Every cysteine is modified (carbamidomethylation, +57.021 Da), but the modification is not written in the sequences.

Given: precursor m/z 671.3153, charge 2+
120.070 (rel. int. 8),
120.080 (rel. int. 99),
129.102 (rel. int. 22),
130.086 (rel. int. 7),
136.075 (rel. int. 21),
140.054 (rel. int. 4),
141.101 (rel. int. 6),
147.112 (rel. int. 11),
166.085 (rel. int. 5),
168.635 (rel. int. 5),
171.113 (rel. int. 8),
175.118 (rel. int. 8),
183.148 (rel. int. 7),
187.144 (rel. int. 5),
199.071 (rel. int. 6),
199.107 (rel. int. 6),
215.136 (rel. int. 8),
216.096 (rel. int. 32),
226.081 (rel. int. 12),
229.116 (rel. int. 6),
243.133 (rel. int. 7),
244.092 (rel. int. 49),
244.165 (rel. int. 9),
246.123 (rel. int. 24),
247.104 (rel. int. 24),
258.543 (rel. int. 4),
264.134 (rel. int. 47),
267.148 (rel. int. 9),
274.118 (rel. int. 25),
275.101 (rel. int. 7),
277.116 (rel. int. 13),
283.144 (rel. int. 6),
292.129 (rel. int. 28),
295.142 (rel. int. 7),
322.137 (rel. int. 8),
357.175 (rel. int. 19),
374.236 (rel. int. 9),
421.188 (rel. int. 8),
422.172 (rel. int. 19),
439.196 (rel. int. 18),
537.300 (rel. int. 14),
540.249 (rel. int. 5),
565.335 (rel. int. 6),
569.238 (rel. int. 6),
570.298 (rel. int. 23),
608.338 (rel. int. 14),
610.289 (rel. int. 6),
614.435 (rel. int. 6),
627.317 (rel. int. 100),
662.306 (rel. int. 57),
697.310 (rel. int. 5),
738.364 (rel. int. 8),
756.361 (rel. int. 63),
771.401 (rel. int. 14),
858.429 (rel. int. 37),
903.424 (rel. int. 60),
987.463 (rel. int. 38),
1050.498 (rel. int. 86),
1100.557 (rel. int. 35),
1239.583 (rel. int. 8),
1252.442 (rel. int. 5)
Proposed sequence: QYFFEGPSGGPR (99%)
Modifications: none | Elemental formula: C62H84N16O18 | Calculated monoisotopic mass: 1340.6149 Da | Intensity explained: 58% | Organism: Caenorhabditis elegans | Observed mass: 1340.616 Da | Order not fixed by the main ion series: Q1-Y2, P7-P11
Assigned peaks:
120.080: F immonium
136.075: Y immonium
175.118: y1
264.134: a2
267.148: internal-FF-CO
274.118: b2-H2O
275.101: b2-NH3
277.116: internal-FE
292.129: b2
295.142: internal-FF
421.188: b3-H2O
422.172: b3-NH3
439.196: b3
569.238: b4-NH3
570.298: y6
610.289: y7-NH3
627.317: y7
662.306: prec-H2O++
756.361: y8
903.424: y9
1050.498: y10

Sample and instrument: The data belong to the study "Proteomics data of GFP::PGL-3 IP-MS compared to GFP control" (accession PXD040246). Sampled organism(s): Caenorhabditis elegans. Sample details: material: embryos; treatment: heat stress (26 °C); extract: GFP-Trap immunoprecipitation. Cleaved with trypsin. For these measurements the instrument was Orbitrap Exploris 480 and fragmentation was done by HCD.